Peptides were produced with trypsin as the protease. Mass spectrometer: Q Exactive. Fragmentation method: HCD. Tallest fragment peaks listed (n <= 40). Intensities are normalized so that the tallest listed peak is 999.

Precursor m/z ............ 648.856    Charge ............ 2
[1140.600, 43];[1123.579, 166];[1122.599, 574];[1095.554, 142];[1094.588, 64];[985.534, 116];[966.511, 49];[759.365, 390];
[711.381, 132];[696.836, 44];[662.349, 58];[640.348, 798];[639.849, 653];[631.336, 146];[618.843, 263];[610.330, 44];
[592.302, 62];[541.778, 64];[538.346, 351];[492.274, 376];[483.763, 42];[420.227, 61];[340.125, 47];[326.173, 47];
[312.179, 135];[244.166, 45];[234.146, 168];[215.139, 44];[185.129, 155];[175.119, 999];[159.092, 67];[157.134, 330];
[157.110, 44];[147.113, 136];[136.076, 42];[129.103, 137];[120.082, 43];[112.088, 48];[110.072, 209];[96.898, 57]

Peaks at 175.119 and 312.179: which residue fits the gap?
The residue mass of histidine (H) is 137.059, which matches the gap of 137.060.

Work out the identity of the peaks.
y1 +R (175.119), y2 +H (312.179), y4 +LL (538.346), y8++ (492.274), b2 +AI (185.129), b7 (759.365), b9 +LL (985.534), b10 +H (1122.599), y1-H2O (157.110), y8-NH3 (966.511), y8-NH3++ (483.763), y9-NH3 (1095.554), a2 (157.134), precursor-H2O++ (639.849), precursor-NH3++ (640.348), H immonium (110.072), R-NH3 immonium (112.088)

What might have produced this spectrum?
AIESSRDLLHR
Assignment confidence: confident

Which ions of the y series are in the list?
y1, y2, y4 and y8.

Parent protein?
Serine beta-lactamase-like protein LACTB, mitochondrial (Lactb, Q9EP89), residues 105 to 115.

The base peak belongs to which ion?
It is y1 at m/z 175.119: the last residue (R), charge 1+.